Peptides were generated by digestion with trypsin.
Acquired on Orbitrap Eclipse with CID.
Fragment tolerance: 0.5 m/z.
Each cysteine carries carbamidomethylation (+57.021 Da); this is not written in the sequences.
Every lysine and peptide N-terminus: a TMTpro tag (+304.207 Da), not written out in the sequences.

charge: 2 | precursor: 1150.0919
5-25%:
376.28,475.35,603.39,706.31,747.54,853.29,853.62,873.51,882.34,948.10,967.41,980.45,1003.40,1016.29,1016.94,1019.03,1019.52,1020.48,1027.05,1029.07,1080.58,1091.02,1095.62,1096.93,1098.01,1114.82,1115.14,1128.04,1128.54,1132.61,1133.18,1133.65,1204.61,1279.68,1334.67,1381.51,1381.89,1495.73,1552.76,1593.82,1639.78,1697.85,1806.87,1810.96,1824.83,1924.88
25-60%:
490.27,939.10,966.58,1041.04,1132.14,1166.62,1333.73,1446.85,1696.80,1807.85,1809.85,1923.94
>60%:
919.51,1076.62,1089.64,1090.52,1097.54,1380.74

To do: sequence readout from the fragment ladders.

The neutral mass of the precursor (m/z 1150.0919, 2+) is 2298.169 Da.

y series | from C-terminus | start H2O + H+ (19.018):
y? 490.27: +471.25 = a gap, not read here
y? 706.31: +216.04 = a gap that may be D + T, or E + S (this step gives no order)
y? 853.29: +146.98 = F
y? 966.58: +113.29 = L/I
y? 1095.62: +129.04 = E
y? 1166.62: +71.00 = A
y? 1279.68: +113.06 = L/I
y? 1380.74: +101.06 = T
y? 1495.73: +114.99 = D
y? 1552.76: +57.03 = G
y? 1639.78: +87.02 = S
y? 1696.80: +57.02 = G
y? 1824.83: +128.03 = Q
y? 1923.94: +99.11 = V
The last y ion falls 375.24 short of MH+, which corresponds to A with the terminal +304.21

b ladder (N-terminus first), start = proton (1.007):
b1 376.28: +375.27 = A with the terminal +304.21
b2 475.35: +99.07 = V
b3 603.39: +128.04 = Q
b5 747.54: +144.15 = a gap that may be G + S (this step gives no order)
b7 919.51: +171.97 = a gap that may be A + T, or D + G (this step gives no order)
b8 1020.48: +100.97 = T
b9 1133.65: +113.17 = L/I
b10 1204.61: +70.96 = A
b11 1333.73: +129.12 = E
b12 1446.85: +113.12 = L/I
b13 1593.82: +146.97 = F
b15 1809.85: +216.03 = a gap that may be D + T, or E + S (this step gives no order)
End of the b ladder to MH+ - H2O: 471.32 = a gap, not read here

What the steps support is AVQGSGDTLAELF[216.03][471.25]; they leave the rest open. L is written for L/I.

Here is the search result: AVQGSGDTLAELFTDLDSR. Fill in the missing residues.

216.03: TD, 216.075 by calculation
471.25: LDSR, 471.244 by calculation
Whole peptide: calculated 2298.166 Da, measured 2298.169.

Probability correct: 0.99
Fragment matches: 376.28 = b1; 475.35 = b2; 490.27 = y4; 603.39 = b3; 706.31 = y6; 747.54 = b5; 853.29 = y7; 919.51 = b7; 966.58 = y8; 967.41 = y8 iso1; 1003.40 = b8-NH3; 1020.48 = b8; 1095.62 = y9; 1133.65 = b9; 1166.62 = y10; 1204.61 = b10; 1279.68 = y11; 1333.73 = b11; 1334.67 = b11 iso1; 1380.74 = y12; 1446.85 = b12; 1495.73 = y13; 1552.76 = y14; 1593.82 = b13; 1639.78 = y15; 1696.80 = y16; 1697.85 = y16 iso1; 1806.87 = y17-H2O; 1807.85 = y17-NH3; 1809.85 = b15; 1810.96 = b15 iso1; 1824.83 = y17; 1923.94 = y18; 1924.88 = y18 iso1